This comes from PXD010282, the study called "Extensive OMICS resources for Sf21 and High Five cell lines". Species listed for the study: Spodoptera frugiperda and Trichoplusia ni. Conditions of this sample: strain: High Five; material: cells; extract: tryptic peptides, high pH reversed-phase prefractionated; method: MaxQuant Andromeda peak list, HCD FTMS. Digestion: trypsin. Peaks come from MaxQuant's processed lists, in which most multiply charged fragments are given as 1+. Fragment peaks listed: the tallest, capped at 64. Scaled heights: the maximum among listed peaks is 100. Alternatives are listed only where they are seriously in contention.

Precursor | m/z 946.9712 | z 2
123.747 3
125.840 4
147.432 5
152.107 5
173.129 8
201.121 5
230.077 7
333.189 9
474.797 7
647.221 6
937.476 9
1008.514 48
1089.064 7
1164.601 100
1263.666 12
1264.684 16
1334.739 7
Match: SLNDEAVGVALTQFDSAR (prob. 90%)
Modifications: none; Precursor mass error: +0.1 ppm; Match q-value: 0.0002; Precursor neutral mass: 1891.928 Da
Peak identities: 173.129 is a2+, 201.121 is b2+, 230.077 is ND internal, 333.189 is y3+, 937.476 is y8+, 1008.514 is y9+, 1164.601 is y11+, 1263.666 is y12+